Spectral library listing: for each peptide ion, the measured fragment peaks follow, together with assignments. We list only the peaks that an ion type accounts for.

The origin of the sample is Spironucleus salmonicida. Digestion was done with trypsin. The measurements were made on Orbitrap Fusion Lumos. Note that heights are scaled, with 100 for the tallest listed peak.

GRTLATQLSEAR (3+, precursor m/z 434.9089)
[158.092:8] <b3++>
[175.118:22] <y1>
[197.103:4] <b2-NH3>
[217.081:4] <int(SE)>
[229.128:7] <y2-NH3>
[246.155:44] <y2>
[291.670:13] <b6-H2O++>
[315.176:4] <b3>
[343.184:4] <y6-H2O++>
[375.197:17] <y3>
[400.265:10] <a4>
[428.260:24] <b4>
[462.229:100] <y4>
[471.301:22] <a5>
[499.297:48] <b5>
[558.281:9] <y5-NH3>
[572.351:7] <a6>
[575.313:70] <y5>
[582.332:32] <b6-H2O>
[600.344:22] <b6>
[686.345:26] <y6-NH3>
[700.407:9] <a7>
[703.370:9] <y6>
[710.390:4] <b7-H2O>
[728.401:40] <b7>
Assignment confidence: high, 99%

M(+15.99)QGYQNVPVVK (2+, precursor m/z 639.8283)
[129.102:8] <y1-H2O>
[147.112:10] <y1>
[246.180:19] <y2>
[276.100:13] <b2>
[442.301:100] <y4>
[655.410:18] <y6>
[783.466:14] <y7>
[837.351:13] <b7>
[1003.553:64] <y9>
Assignment confidence: high, 99%